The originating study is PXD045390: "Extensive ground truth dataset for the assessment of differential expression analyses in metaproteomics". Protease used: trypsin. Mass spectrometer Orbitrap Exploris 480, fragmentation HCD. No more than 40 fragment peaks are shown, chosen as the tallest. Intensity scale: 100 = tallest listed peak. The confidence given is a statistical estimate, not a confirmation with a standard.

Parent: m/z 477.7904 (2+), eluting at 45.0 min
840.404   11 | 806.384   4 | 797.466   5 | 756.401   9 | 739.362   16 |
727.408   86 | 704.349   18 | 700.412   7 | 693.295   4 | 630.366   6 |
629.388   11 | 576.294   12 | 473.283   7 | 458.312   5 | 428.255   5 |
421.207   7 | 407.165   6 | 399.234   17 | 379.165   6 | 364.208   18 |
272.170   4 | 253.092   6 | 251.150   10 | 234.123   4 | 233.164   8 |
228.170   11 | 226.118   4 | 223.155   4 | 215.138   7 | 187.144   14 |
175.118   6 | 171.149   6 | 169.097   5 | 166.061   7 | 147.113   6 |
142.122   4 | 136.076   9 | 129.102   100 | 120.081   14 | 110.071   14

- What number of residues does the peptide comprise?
  Peptide length = 9 residues.

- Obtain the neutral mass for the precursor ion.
  953.566 Da, i.e. (m/z − 1.00728) × 2.

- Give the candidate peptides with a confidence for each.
  VKPGDVLAR
Confidence: very high
Next best: n/a

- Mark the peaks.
  175.118: y1, 228.170: b2, 364.208: y7++, 428.255: y8++, 458.312: y4, 727.408: y7

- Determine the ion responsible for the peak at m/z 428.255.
  The ion at m/z 428.255 is y8++, corresponding to the last 8 residues (KPGDVLAR), charge 2+.

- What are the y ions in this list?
  y1, y4, y7 and y8.

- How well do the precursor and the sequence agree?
  Theoretical m/z = 477.7902, thus error = +0.5 ppm.

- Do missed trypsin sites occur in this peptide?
  Missed sites: 0.